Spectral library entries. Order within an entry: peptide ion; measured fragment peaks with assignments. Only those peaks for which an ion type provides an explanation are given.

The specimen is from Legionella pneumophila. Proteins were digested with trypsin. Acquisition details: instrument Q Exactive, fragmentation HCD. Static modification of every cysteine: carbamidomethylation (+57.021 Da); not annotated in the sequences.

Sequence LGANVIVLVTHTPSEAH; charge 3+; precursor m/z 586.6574
110.072	65	immonium H
143.118	20	a2
156.077	100	y1
171.113	90	b2
173.129	12	int. VT-CO
185.165	43	int. VI-CO
186.087	28	int. AN
186.124	20	int. NV-CO
201.123	20	int. VT
213.160	57	int. VI
214.119	21	int. NV
227.114	33	y2
239.114	14	int. TH
242.150	21	b3
243.109	29	int. GAN
285.156	19	int. ANV
312.228	12	int. VIV
326.243	16	int. IVL
327.202	17	int. NVI
339.166	16	b4-NH3
342.177	41	int. GANV
356.193	22	b4
427.266	16	a5
438.235	24	b5-NH3
440.201	12	y8(2+)
455.261	30	b5
489.735	12	y9(2+)
540.241	72	y5
546.277	24	y10(2+)
595.811	31	y11(2+)
641.289	34	y6
652.354	34	y12(2+)
778.348	30	y7
879.396	46	y8
978.464	30	y9
1091.548	35	y10
1190.616	27	y11
ID confidence: near certain